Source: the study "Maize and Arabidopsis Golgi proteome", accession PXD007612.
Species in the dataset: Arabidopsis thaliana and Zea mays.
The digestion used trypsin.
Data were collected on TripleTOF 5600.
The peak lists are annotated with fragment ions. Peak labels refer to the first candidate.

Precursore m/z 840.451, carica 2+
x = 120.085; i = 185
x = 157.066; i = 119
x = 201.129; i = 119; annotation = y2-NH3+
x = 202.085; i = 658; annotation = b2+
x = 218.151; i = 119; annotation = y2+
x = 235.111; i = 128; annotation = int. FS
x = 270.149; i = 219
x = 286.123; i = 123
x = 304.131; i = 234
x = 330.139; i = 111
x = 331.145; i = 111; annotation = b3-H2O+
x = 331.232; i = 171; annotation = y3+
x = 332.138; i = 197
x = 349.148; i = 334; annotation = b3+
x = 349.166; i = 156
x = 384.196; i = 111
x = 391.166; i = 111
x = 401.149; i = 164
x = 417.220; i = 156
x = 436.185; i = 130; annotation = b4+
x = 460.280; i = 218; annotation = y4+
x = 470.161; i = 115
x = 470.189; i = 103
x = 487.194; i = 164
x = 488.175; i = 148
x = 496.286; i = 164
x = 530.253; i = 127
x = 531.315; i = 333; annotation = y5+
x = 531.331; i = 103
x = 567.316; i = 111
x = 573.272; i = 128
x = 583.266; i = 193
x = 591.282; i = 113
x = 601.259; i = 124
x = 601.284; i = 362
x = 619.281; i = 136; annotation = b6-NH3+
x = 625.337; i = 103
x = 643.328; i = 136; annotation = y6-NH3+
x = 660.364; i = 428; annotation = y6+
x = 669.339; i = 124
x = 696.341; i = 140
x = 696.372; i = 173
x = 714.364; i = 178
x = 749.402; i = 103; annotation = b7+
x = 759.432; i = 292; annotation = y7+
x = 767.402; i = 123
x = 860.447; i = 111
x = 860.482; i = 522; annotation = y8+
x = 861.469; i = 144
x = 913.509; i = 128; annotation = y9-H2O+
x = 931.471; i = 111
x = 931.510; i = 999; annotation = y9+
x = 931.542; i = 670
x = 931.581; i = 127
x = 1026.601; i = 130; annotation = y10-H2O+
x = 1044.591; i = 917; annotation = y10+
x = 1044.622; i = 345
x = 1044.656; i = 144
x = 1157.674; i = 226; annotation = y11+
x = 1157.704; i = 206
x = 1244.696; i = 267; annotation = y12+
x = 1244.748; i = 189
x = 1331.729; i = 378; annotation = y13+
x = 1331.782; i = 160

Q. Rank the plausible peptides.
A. SNFSSLLATVEAELAK
Confidence in the match: 0.99
Could also be: none

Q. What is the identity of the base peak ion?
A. That's y9+ at m/z 931.510, in other words the last 9 residues (ATVEAELAK), charge 1+.

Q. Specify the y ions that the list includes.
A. y2, y3, y4, y5, y6, y7, y8, y9, y10, y11, y12 and y13.

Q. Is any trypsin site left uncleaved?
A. No, none.